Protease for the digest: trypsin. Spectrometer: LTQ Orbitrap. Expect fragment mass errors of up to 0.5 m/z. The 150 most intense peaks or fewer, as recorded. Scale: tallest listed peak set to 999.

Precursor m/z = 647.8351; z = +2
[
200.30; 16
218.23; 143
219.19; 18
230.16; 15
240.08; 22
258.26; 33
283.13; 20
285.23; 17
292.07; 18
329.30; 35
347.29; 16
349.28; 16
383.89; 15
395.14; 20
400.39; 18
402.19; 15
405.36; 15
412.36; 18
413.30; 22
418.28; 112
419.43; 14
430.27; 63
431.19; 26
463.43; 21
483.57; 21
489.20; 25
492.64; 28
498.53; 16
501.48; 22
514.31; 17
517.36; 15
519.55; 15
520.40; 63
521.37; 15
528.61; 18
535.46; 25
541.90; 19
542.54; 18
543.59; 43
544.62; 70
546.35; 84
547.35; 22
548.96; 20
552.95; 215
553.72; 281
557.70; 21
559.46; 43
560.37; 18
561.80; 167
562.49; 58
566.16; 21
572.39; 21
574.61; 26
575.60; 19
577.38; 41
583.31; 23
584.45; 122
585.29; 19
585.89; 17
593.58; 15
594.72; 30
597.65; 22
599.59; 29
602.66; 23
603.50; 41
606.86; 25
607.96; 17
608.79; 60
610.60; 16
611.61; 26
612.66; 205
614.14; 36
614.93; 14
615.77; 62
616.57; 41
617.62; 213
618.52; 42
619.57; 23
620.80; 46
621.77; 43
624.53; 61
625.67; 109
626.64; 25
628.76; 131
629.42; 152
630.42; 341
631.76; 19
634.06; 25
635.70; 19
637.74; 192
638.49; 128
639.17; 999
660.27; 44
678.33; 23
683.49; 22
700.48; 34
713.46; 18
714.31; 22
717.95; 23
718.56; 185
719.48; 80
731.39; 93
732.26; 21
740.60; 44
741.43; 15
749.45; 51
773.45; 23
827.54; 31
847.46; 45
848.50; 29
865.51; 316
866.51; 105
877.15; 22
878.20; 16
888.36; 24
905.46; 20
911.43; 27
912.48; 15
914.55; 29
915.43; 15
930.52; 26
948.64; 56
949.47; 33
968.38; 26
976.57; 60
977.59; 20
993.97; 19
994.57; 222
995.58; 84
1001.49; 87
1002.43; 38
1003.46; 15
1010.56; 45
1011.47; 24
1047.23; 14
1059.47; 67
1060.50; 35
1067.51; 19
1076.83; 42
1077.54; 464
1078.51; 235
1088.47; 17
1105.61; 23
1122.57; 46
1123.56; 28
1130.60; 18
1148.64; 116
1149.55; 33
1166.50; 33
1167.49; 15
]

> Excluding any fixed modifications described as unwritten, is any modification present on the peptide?
No reportable modification.

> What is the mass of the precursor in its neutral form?
The neutral mass is 1293.656 Da, from (m/z − 1.00728) × 2.

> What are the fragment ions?
218.23	y2 +AK
418.28	y4 +AE
546.35	y5 +K
718.56	y7 +TA
865.51	y8 +F
994.57	y9 +E
1122.57	y10 +Q
561.80	y10 2+
612.66	y11 2+ +T
430.27	b4
577.38	b5 +F
678.33	b6 +T
749.45	b7 +A
948.64	b9 +KA
1077.54	b10 +E
1148.64	b11 +A
700.48	y7-H2O
976.57	y9-H2O
1105.61	y10-NH3
552.95	y10-H2O 2+
413.30	b4-NH3
660.27	b6-H2O
731.39	b7-H2O
930.52	b9-H2O
1059.47	b10-H2O
639.17	p-H2O 2+
419.43	y4 iso1
547.35	y5 iso1
719.48	y7 iso1
732.26	b7-H2O iso1
866.51	y8 iso1
949.47	b9 iso1
995.58	y9 iso1
1078.51	b10 iso1
1123.56	y10 iso1
1149.55	b11 iso1

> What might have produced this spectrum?
ATQEFTAKAEAK
ID confidence: secure, 99%
Other possibilities: n/a